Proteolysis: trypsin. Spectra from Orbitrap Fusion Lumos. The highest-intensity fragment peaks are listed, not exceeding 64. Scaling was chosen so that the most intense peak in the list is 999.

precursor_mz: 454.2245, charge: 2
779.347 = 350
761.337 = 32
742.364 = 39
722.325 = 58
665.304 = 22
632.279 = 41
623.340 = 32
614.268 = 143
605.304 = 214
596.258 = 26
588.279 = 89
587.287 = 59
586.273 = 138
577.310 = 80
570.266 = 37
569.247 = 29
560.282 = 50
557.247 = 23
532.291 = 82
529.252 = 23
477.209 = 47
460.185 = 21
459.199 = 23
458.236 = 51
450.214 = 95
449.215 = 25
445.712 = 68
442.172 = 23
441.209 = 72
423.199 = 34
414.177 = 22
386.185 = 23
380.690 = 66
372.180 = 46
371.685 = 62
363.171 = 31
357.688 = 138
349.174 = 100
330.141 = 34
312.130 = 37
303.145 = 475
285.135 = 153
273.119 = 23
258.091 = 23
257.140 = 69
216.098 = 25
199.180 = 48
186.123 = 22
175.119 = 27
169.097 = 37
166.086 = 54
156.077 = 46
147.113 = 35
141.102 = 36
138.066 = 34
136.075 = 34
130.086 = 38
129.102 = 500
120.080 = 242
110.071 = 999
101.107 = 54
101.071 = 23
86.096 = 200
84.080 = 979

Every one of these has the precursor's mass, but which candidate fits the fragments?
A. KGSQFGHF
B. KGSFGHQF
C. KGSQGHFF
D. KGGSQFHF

Select D (KGGSQFHF). Matched b and y ions: 8 for A, 6 for B, 8 for C and 11 for D.

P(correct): 99%
Peak labels:
imm. K-NH3 84.080
imm. Q 101.071
a1 101.107
imm. H 110.071
imm. F 120.080
y1 166.086
b2-NH3 169.097
b2 186.123
SQ internal 216.098
GSQ internal 273.119
y2-H2O 285.135
y2 303.145
GGSQ internal 330.141
b7-NH3^2+ 363.171
b7^2+ 371.685
b5-NH3 441.209
precursor-NH3^2+ 445.712
y3 450.214
b5 458.236
a6 577.310
b6-H2O 587.287
b6-NH3 588.279
b6 605.304
y5 665.304
y6 722.325
b7 742.364
y7-H2O 761.337
y7 779.347